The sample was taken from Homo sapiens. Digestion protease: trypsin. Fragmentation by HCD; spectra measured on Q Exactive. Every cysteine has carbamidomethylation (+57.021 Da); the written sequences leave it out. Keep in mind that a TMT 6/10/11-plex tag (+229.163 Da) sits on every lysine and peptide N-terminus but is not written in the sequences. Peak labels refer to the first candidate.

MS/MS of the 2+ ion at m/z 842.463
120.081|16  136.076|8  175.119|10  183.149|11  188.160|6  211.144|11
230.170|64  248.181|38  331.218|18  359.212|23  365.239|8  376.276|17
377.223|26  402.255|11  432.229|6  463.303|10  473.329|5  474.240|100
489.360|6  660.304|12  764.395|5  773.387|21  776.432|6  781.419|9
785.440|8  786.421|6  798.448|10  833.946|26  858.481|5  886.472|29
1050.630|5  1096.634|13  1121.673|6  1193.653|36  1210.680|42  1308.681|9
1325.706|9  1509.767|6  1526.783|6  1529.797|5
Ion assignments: {"b2": 474.240, "intact tag": 230.170, "y11": 1210.680, "y11-17": 1193.653, "b6": 886.472, "p-17^2": 833.946, "b1": 359.212, "b5": 773.387, "a1": 331.218, "b4": 660.304, "internal LP": 211.144, "internal LP-28": 183.149, "y7": 798.448, "y12": 1325.706, "y7-17": 781.419, "y12-17": 1308.681, "b12^2": 776.432, "a6": 858.481}
ID: EN[Deamidated]GELLPILRGEN - very high, 99%
Elemental formula: C70[13C]4H123N18[15N]O25
Intensity explained: 66%
Bond coverage: 6 of 12
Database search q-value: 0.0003
Protein match: Glutaredoxin-3 (GLRX3, O76003)
Residues: 323-335
Protein's organism: Homo sapiens
Order taken from the database: G3-E4, P7-E12